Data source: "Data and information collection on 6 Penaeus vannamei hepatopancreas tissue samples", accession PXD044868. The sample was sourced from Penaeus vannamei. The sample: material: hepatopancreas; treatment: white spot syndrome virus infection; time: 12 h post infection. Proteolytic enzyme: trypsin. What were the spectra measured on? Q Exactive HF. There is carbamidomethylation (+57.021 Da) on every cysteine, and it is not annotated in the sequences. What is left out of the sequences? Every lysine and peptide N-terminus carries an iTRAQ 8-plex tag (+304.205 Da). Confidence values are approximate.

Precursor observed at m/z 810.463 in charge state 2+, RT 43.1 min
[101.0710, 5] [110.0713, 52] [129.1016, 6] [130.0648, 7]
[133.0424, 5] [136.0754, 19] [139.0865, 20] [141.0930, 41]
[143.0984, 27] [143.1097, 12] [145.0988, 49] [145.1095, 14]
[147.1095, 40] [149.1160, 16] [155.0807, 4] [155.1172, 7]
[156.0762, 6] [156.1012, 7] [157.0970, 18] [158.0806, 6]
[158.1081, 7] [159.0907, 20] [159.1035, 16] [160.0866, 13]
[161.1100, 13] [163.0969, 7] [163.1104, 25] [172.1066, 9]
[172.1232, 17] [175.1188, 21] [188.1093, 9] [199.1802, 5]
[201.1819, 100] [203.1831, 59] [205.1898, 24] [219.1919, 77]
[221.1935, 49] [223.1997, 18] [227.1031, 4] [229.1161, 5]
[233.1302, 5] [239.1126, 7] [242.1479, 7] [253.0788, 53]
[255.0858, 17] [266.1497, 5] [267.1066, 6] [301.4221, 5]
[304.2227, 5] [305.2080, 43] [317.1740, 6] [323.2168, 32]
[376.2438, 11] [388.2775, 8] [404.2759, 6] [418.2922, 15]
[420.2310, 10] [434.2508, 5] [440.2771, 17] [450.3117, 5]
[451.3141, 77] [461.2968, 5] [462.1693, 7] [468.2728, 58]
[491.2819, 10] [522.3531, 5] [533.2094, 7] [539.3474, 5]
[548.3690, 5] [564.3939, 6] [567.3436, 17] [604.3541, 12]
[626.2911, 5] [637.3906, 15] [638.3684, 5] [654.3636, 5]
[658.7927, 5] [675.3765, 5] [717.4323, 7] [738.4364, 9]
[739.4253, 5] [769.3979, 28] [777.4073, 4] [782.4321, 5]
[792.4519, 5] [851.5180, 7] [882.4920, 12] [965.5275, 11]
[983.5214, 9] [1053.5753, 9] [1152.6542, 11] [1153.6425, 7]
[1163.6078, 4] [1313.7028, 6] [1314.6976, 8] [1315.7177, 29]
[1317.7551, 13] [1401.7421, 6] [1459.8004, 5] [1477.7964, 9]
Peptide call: YVSDLTWK (prob. 0.99)
PTMs: only the fixed ones; Calculated mass: 1618.9180 Da; Explained intensity: 23%; Cleavages seen: 7 of 7; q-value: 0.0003; Protein match: Acetyl-coenzyme A transporter 1 (C7M84_010288, A0A3R7PGY9); Protein's organism: Penaeus vannamei
Annotation: imm. Y at 136.08, imm. W at 159.09, whole tag at 305.21, a1 at 440.28, y1 at 451.31, b1 at 468.27, a2 at 539.35, b2 at 567.34, y2 at 637.39, b3 at 654.36, y3 at 738.44, b4 at 769.40, y4 at 851.52, b5 at 882.49, b6-H2O at 965.53, b6 at 983.52, y6 at 1053.58, y7 at 1152.65